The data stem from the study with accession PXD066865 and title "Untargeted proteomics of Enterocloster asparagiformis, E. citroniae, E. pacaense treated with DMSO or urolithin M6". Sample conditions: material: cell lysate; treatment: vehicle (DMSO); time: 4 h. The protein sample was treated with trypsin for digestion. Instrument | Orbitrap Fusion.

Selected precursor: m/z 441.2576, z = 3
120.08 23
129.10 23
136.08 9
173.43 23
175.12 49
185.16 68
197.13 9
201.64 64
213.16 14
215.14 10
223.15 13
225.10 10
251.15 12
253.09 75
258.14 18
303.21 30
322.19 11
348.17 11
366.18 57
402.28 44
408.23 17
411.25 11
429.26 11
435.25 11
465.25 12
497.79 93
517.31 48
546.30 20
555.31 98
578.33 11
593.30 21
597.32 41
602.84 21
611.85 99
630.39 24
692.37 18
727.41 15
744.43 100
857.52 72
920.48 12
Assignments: y1 (175.12), y2 (303.21), y3 (402.28), y3^2+ (201.64), y4 (517.31), y5 (630.39), y6 (744.43), y7 (857.52), y7^2+ (429.26), y8^2+ (497.79), y9^2+ (555.31), y10^2+ (611.85), y10^3+ (408.23), b2 (213.16), b4 (465.25), b5 (578.33), b6 (692.37), b8 (920.48), y6-NH3 (727.41), y9-H2O^2+ (546.30), y10-H2O^2+ (602.84), a2 (185.16), int. HI-CO (223.15), int. DH-CO (225.10), int. HI (251.15), int. DH (253.09), int. LDH (366.18)
Rank 1: VLDHINLDVKR (prob. 0.99)
PTMs: none | Formula: C58H100N18O17 | Error: -0.3 ppm | Explained intensity: 83% | Bonds covered: 10 of 10 | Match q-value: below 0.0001 | Protein match: Ribose/galactose/methyl galactoside import ATP-binding protein (WMQ36_28050, A0ABV1DI07) | Protein positions: 24-34 | Organism: Enterocloster hominis | Measured neutral mass: 1320.751 Da | Residues whose order the peaks leave open: none